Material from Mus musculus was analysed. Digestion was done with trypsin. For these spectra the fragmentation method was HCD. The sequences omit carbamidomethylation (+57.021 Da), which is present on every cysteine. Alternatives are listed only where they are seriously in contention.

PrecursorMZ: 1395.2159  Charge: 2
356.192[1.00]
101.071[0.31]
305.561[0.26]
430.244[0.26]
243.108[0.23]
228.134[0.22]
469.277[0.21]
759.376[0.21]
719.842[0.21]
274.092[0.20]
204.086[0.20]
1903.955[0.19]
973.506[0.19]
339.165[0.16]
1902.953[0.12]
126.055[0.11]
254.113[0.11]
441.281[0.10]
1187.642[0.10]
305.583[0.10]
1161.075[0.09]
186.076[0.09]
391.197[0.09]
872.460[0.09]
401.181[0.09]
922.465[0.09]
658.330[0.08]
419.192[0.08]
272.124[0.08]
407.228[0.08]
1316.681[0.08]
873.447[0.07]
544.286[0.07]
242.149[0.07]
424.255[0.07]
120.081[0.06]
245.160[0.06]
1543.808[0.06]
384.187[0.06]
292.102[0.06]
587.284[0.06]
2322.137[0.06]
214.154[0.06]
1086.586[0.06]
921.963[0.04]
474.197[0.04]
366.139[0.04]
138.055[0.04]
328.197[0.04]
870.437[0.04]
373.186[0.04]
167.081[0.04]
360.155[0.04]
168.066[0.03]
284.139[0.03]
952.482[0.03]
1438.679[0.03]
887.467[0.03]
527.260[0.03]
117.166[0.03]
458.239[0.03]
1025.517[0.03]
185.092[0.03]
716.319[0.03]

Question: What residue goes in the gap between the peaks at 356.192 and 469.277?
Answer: Here the gap is 113.085, a match for leucine or isoleucine (L/I) with its residue mass of 113.084.

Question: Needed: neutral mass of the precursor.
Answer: First m/z − 1.00728, then × 2: 2788.417 Da.

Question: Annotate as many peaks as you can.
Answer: 101.071 Q immonium, 120.081 F immonium, 167.081 internal PS-18, 185.092 internal PS, 214.154 internal QL-28, 228.134 b2, 242.149 internal QL, 243.108 internal NQ, 254.113 internal PSS-18, 272.124 internal PSS, 284.139 internal PW, 328.197 a3, 339.165 b3-17, 356.192 b3, 360.155 internal PFD, 419.192 internal PSSF, 430.244 y3, 441.281 a4, 469.277 b4, 474.197 internal PFDN, 527.260 y4-17, 544.286 y4, 587.284 internal PFDNL, 658.330 y5, 716.319 internal PFDNLE, 759.376 y6, 870.437 b8-17, 872.460 y7, 887.467 b8, 973.506 y8, 1025.517 y17^2, 1086.586 y9, 1161.075 y20^2, 1187.642 y10, 1316.681 y11, 1543.808 y13, 1902.953 y16, 1903.955 y16 iso1

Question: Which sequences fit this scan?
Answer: LNQLPSSFPFDNLETLTLTNNPWK
Reliability: firm

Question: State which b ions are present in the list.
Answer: b2, b3, b4 and b8.